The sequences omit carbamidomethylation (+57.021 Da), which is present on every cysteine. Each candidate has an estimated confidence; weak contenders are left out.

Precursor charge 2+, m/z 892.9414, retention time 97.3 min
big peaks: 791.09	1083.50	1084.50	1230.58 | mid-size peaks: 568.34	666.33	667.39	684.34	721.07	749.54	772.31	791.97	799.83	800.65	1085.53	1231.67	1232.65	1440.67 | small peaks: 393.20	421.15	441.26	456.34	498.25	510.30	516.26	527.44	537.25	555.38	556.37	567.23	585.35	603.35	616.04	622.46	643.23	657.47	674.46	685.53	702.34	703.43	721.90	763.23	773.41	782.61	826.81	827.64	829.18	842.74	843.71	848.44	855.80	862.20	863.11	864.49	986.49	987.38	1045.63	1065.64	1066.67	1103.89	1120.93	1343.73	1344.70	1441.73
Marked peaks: 441.26 y3, 643.23 y5, 772.31 y6, 986.49 y8, 1083.50 y9, 1230.58 y10, 1343.73 y11, 1440.67 y12, 721.07 y12++, 749.54 y13++, 799.83 y14++, 555.38 b6, 702.34 b7, 791.09 y14-H2O++, 537.25 b6-H2O, 684.34 b7-H2O, 674.46 a7, 685.53 b7-H2O 13C, 703.43 b7 13C, 773.41 y6 13C, 987.38 y8 13C, 1084.50 y9 13C, 1231.67 y10 13C, 1441.73 y12 13C
Proposed sequence: VSTGPIFPVDESDFFK (99%)
Mods: none
Molecular formula: C84H121N17O26
Theoretical neutral mass: 1783.8669 Da
Precursor mass error: +0.8 ppm
Share of listed intensity explained: 71%
Bonds covered: 10 of 15
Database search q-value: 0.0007

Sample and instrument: Species listed for the study: Mesomycoplasma hyopneumoniae 232 and Mycoplasma feriruminatoris. Recorded for this sample: strain: 232; material: cells; medium: Hayflick medium without glucose with 0.5% sodium pyruvate; time: 48 h growth. Peptides were produced with trypsin as the protease. Data were collected with CID fragmentation on LTQ Orbitrap Velos. Fragments were measured at unit resolution, so match them within 0.5 m/z.